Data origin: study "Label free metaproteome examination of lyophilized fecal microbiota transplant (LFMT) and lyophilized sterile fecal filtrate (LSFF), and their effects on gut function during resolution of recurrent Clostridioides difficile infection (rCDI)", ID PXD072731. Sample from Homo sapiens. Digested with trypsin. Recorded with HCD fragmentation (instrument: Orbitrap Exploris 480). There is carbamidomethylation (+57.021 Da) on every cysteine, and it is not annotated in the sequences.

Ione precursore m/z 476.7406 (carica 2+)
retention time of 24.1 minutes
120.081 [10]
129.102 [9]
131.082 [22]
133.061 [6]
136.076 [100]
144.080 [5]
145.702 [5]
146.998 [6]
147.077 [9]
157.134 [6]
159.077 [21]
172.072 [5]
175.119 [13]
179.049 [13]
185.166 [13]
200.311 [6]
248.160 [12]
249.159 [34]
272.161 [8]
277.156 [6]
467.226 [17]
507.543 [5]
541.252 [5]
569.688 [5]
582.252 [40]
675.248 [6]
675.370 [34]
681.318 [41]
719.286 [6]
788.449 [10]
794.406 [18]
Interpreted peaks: 175.12 [y1 +R], 467.23 [y3 +YE], 582.25 [y4 +D], 681.32 [y5 +V], 794.41 [y6 +L], 159.08 [b2 +SA], 272.16 [b3 +L], 131.08 [a2], 136.08 [imm Y]
Peptide matches:
  SALVDYER [very high, 99%]
Molecular formula: C41H65N11O15
Monoisotopic mass: 951.4662 Da
Error: +0.5 ppm
Intensity explained: 56%
Bonds covered: 5 of 7
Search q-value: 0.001
Source protein: Cadherin-related family member 2 (CDHR2, Q9BYE9)
Protein's organism: Homo sapiens
Precursor neutral mass: 951.467 Da
Cleavage: one end was not made by the enzyme
Order not shown by the fragments: S1-A2, Y6-E7